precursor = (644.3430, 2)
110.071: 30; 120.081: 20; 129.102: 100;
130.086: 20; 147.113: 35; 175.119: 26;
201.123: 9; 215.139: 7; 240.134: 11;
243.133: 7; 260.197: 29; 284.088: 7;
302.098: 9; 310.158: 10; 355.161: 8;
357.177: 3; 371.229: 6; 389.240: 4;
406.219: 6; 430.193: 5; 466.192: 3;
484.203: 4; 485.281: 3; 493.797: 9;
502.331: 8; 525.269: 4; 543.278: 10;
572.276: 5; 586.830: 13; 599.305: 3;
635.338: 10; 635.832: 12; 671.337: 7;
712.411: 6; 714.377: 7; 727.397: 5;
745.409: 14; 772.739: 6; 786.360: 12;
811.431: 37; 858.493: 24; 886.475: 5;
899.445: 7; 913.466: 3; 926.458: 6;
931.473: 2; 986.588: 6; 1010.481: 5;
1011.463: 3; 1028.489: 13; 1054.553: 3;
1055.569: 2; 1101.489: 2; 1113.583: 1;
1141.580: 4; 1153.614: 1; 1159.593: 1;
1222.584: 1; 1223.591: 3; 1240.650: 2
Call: N(deam)GEKLQDLELK
Match confidence: high, 99%
Elemental formula: C55H94N14O21
Explained intensity: 63%
Bonds covered: 9 of 10
Taxon: Homo sapiens
Order taken from the database: G2-E3
Peak labels: 129.102: y1-H2O, 147.113: y1, 260.197: y2, 858.493: y7, 130.086: y1-NH3, 745.409: y6, 586.830: y10^2+, 1028.489: b9, 786.360: b7, 635.832: p-NH3^2+, 543.278: b5, 635.338: p-H2O^2+, 302.098: b3, 493.797: y8^2+, 215.139: int. LE-CO, 899.445: b8, 671.337: b6, 284.088: b3-H2O, 243.133: int. LE, 986.588: y8, 371.229: y3-H2O, 727.397: y6-H2O, 1010.481: b9-H2O, 430.193: b4, 389.240: y3, 525.269: b5-H2O, 1141.580: b10, 357.177: int. LQD, 1011.463: b9-NH3, 485.281: y8-NH3^2+, 1113.583: a10

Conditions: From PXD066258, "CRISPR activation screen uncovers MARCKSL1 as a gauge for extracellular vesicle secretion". Species sampled: Homo sapiens. TurboID streptavidin pull-down gel bands; reduction, alkylation, in-gel trypsin digestion. The sample was digested using trypsin. These are HCD spectra.